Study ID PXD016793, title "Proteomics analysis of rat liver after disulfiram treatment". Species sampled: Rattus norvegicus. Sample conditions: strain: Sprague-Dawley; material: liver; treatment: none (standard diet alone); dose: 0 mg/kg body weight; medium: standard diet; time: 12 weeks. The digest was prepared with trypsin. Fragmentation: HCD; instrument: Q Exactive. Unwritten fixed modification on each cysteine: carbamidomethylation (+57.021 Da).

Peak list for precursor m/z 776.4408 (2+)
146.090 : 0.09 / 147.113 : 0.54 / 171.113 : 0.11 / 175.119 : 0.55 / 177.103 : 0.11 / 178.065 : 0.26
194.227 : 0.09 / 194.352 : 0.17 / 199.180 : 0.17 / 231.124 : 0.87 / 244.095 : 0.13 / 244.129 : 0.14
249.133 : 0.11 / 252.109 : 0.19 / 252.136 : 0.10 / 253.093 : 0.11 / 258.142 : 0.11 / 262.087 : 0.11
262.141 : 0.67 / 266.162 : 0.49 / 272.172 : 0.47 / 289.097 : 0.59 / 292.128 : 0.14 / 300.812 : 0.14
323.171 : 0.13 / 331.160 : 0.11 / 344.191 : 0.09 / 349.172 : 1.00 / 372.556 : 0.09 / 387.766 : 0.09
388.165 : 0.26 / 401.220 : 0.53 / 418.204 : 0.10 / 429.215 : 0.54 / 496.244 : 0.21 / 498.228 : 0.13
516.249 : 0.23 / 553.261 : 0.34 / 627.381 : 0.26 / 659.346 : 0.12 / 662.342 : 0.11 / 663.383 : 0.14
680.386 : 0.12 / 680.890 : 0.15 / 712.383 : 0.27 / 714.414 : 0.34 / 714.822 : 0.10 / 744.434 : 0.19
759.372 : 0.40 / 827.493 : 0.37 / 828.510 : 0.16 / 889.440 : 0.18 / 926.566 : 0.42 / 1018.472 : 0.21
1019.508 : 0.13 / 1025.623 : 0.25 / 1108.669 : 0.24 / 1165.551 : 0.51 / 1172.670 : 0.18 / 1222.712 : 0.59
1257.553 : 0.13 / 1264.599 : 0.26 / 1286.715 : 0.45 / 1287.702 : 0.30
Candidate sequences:
- KHNM[Oxidation]VVISPILER - 99%
PTMs: oxidation on M4 | Molecular formula: C68H118N20O19S | Monoisotopic mass: 1550.8603 Da | Precursor error: +4.4 ppm | Share of listed intensity explained: 29% | Source protein: Beta-ureidopropionase (Upb1, Q03248) | Protein positions: 157-169 | Species: Rattus norvegicus | Order not fixed by the main ion series: P9-E12
Peak identities:
- 175.119: y1
- 249.133: b2-17
- 266.162: b2
- 627.381: y5
- 680.386: y12-64(2+)
- 680.890: y12-64(2+) M+1
- 712.383: y12(2+)
- 714.414: y6
- 744.434: p-64(2+)
- 827.493: y7
- 926.566: y8
- 1025.623: y9
- 1108.669: y10-64
- 1172.670: y10
- 1222.712: y11-64
- 1286.715: y11